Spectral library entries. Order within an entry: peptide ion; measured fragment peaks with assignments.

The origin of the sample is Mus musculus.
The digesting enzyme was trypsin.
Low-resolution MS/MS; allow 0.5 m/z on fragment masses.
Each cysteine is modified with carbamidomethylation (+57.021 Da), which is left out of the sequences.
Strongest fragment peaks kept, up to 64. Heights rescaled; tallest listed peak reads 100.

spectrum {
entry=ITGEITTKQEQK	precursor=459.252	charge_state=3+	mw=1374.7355
m/z	Int.	assignment
129.1	100	y1-H2O
130.1	22
136.1	13
141.1	12
142.2	13
147.1	24	y1
159.1	29
169.0	9
175.2	24
187.1	32	a2
213.1	9
215.1	16	b2
216.2	9
225.1	9
226.1	9
240.2	9
257.2	14	y2-H2O
258.1	20
275.2	13	y2
288.1	33	y7(3+)
313.3	13
326.2	12
339.3	11
342.0	9
354.3	10
371.9	16
372.8	11
374.1	9
379.1	13
382.3	10
383.6	18
386.2	12	y3-H2O
387.2	12
394.4	10
399.4	9
400.4	10
402.4	16
403.2	10
404.2	15	y3
409.5	9
413.3	21
415.2	10
416.4	15
417.6	12
423.1	12
428.1	9
431.6	14
441.2	30
442.2	18
455.0	11
488.4	12	y8(2+)
515.3	9	y4-NH3
532.3	14	y4
555.4	12
581.6	10	y10(2+)
605.5	9
632.0	12	y11(2+)
660.3	13	y5
675.4	22
676.4	12
761.5	14	y6
762.4	10
862.5	35	y7
863.7	15	y7+i
}
Posterior probability: 0.99

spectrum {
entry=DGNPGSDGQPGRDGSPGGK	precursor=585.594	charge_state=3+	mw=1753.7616
m/z	Int.	assignment
147.1	8	y1
173.1	100	b2
174.1	10
175.1	8
201.2	17
234.1	11
287.1	6	b3
349.2	10
357.3	7
358.3	10	y4
384.2	9	b4
401.2	7
428.0	7
443.2	6
445.3	12	y5
464.4	21	y10(2+)
469.1	8
474.3	6
475.6	6
484.5	20
485.7	7
486.9	7
487.9	7
490.4	30	y16(3+)
491.1	7
497.1	8
499.1	12
502.4	13	y6
505.4	9
515.4	7
516.5	7
517.6	8
521.2	9
522.2	7
524.2	10
525.3	9
526.4	7
539.4	6
542.2	12
549.8	8
551.3	16
552.4	9
553.4	8
557.1	16	y12(2+)
563.8	9
567.5	19
568.3	11
577.0	7
579.9	9	precursor-H2O(3+)
649.3	6
657.8	11	y14(2+)
686.6	31	y15(2+)
735.3	29	y16(2+)
767.3	15
768.4	11
870.4	7
882.4	14
910.4	7
927.5	11	y10
928.5	7	y10+i
951.4	12
969.5	65
970.5	39
971.6	10
}
Posterior probability: 0.99

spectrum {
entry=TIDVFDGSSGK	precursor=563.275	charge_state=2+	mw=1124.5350
m/z	Int.	assignment
110.1	8
120.1	12	imm(F)
127.1	7
129.2	12	y1-H2O
130.1	8
136.1	10
143.2	8
147.1	10	y1
155.0	10
157.0	12
159.1	9
167.0	12
169.1	11
175.1	21
185.1	11
187.1	100	a2
188.1	7
199.1	8
201.2	11
215.2	16	b2
226.2	7
229.1	7
272.1	62
273.2	22
280.2	11
281.2	7
291.2	10	y3
298.2	15
299.1	9
330.2	19	b3
341.4	8
345.2	8
358.0	7
364.9	9
373.5	11
378.2	8	y4
399.2	7
421.3	7
431.6	7
435.2	21	y5
442.1	8
455.2	9
475.0	9
483.2	7
491.2	7
494.1	7
503.1	11
510.1	7
519.2	9
527.9	7
545.1	14
546.0	7
550.3	11	y6
612.4	8
613.3	12
697.3	27	y7
698.4	9	y7+i
713.6	7
743.4	15
744.4	7
796.4	13	y8
871.5	12
911.4	42	y9
912.4	17	y9+i
}
Posterior probability: 0.99

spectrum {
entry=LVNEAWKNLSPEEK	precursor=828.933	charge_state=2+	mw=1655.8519
m/z	Int.	assignment
141.1	42
147.1	36	y1
155.1	48
175.2	59
185.1	79	a2
187.1	37
213.1	58	b2
216.1	37
226.0	44
227.2	38
239.1	40
244.1	84
258.1	50
276.1	47	y2
295.1	33
315.2	52
327.2	33	b3
396.9	37
443.2	34
456.3	53	b4
481.6	42
502.3	100	y4
510.5	36
557.6	38
589.3	64	y5
593.4	37
599.5	39
611.3	39
623.6	44
627.0	38
629.2	44
650.3	37
656.8	36
658.6	37
668.6	40
669.5	41
673.1	36
674.2	38
686.0	40
688.2	33
691.5	41
693.9	43
696.8	36
698.3	34
700.6	36
702.6	33
714.1	37
723.0	72	y12(2+)
757.7	49
773.5	42
781.6	42
793.0	49
811.1	63
816.5	36	y7
825.8	33
882.7	38
887.8	33
904.5	48
944.4	48	y8
945.5	53
1026.2	36
1112.7	36
1130.7	48	y9
1131.6	42	y9+i
}
Posterior probability: 0.99

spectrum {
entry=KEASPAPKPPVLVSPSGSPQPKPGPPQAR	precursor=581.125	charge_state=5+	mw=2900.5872
m/z	Int.	assignment
185.1	14
219.2	24
226.1	53
288.2	12
314.9	13
329.2	15	b3
416.2	18	b4
417.3	12
453.7	15	b9(2+)
474.9	15
501.1	30	y15(3+)
502.1	22
526.4	12
529.8	20
538.0	14
545.4	40
546.5	22
549.1	19
552.1	83	b11(2+)
559.7	13
560.4	10
563.2	16	y17(3+)
568.3	10	y5
569.4	10
572.4	12
584.3	22	b6
585.5	15
587.0	31	y11(2+)
588.1	12
595.3	12
608.6	97	b12(2+)
609.6	16
628.4	17
629.4	11
630.5	14	y12(2+)
632.4	14
644.0	13
652.6	11	b20(3+)
658.1	31	b13(2+)
659.1	45	y13(2+)
660.1	11
692.4	23
693.4	35
694.4	12
701.7	13	b14(2+)
702.7	71	y14(2+)
703.6	18
707.5	21
722.5	78	y7
723.5	31	y7+i
742.1	13
747.7	12
751.2	100	y15(2+)
752.2	28
794.7	35	y16(2+)
795.6	17
800.6	10
850.5	11	y8
932.5	11
947.6	42	y9
948.6	19	y9+i
949.5	19
950.5	16
1172.8	11	y11
}
Posterior probability: 0.99